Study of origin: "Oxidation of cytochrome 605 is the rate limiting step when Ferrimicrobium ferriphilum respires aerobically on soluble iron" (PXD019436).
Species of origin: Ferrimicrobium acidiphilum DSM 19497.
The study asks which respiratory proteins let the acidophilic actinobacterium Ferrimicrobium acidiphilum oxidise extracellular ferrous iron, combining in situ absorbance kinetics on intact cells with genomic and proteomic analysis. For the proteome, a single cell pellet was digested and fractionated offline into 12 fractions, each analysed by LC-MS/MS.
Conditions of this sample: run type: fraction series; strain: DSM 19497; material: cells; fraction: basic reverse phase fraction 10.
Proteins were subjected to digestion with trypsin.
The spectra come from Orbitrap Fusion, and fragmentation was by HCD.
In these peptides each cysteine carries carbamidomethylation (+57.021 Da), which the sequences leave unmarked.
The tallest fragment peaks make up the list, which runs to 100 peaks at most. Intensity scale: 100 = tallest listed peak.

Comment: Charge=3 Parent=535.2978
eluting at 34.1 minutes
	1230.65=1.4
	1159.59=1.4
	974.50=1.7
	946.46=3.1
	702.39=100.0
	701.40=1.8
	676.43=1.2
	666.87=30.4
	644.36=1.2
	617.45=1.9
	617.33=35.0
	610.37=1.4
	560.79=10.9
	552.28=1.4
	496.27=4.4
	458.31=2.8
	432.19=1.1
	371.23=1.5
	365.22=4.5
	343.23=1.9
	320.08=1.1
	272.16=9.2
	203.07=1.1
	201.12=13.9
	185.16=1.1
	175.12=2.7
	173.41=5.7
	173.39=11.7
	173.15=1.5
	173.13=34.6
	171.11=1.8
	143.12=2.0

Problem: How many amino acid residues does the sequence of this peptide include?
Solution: Residue count: 14.

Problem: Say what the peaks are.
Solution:
- y1 +R, 175.12
- y4 +IVA, 458.31
- y6 2+ +RD, 365.22
- y8 2+ +FN[+0.9840], 496.27
- y9 2+ +E, 560.79
- y10 2+ +I, 617.33
- y11 2+ +V, 666.87
- y12 2+ +A, 702.39
- b2 +SL, 201.12
- b3 +A, 272.16
- b4 +V, 371.23
- y8-NH3, 974.50
- y9-NH3 2+, 552.28
- a2, 173.13
- a4, 343.23
- int(AV-CO), 143.12
- int(AV), 171.11

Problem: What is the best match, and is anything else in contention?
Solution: SLAVIEFN[+0.9840]RDIVAR
Estimated confidence: very strong, 98%
Could also be: none found